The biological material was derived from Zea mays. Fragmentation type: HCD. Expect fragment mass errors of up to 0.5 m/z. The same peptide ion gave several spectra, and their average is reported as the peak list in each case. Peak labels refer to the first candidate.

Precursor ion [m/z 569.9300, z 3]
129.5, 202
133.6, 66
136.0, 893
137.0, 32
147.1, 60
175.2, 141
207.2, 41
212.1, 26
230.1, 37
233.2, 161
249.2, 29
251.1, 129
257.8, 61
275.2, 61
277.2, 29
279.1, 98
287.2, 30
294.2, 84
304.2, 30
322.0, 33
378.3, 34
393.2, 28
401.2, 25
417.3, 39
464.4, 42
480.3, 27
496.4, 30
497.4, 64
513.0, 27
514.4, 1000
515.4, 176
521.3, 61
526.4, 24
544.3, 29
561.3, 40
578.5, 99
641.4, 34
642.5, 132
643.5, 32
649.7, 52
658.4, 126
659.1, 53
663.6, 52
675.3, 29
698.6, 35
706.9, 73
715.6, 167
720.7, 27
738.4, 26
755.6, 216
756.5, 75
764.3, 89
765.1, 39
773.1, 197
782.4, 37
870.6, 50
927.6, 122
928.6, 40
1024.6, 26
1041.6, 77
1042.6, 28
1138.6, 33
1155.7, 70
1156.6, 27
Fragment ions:
m/z 514.4: y4
m/z 136.0: Imm-Y
m/z 755.6: y6
m/z 773.1: y13^2+
m/z 515.4: y4 M+1
m/z 715.6: y12^2+
m/z 175.2: y1
m/z 642.5: y5
m/z 251.1: a2
m/z 658.4: y11^2+
m/z 927.6: y8
m/z 578.5: y10^2+
m/z 279.1: b2
m/z 764.3: b6-17
m/z 1041.6: y9
m/z 756.5: y6 M+1
m/z 1155.7: y10
m/z 497.4: y4-17
m/z 257.8: y4^2+
m/z 521.3: y9^2+
m/z 870.6: y7
m/z 464.4: y8^2+
m/z 928.6: y8 M+1
m/z 765.1: b6-17 M+1
m/z 417.3: y3
m/z 378.3: y6^2+
m/z 1138.6: y10-17
m/z 643.5: y5 M+1
m/z 287.2: y2-17
m/z 304.2: y2
m/z 496.4: y4-18
m/z 393.2: b3
m/z 1042.6: y9 M+1
m/z 1156.6: y10 M+1
m/z 1024.6: y9-17
Call: YDNC(cam)NNGDLKPLER
P(correct): 99%
Modifications: carbamidomethylation on C4
Chemical formula: C70H110N22O26S
Explained intensity: 76%
Backbone bonds with an ion: 13 of 13
Order not fixed by the main ion series: none